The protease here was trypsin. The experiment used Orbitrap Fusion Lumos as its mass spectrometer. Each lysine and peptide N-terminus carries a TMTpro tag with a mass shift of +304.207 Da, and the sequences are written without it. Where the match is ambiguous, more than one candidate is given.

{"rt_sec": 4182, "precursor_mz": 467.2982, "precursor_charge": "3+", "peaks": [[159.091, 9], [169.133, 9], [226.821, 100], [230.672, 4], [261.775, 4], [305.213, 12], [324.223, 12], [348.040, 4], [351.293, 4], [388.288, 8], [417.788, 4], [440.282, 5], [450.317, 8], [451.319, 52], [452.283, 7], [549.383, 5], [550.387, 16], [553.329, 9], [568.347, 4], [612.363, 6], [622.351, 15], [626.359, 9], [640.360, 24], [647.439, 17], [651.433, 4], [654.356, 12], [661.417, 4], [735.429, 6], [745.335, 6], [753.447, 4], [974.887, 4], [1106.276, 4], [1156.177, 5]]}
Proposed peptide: FTSIPVK (prob. 0.98)
Modified residues: only the fixed ones
Formula: C54[13C]14H112N10[15N]4O16
Calculated mass: 1398.8732 Da
Precursor error: -0.3 ppm
Backbone bonds with an ion: 6 of 6
Neutral mass: 1398.873 Da
Peak identities: 451.319 [y1], 550.387 [y2], 647.439 [y3], 324.223 [y3++], 452.283 [b1], 553.329 [b2], 640.360 [b3], 753.447 [b4], 622.351 [b3-H2O], 735.429 [b4-H2O], 612.363 [a3], 305.213 [intact tag]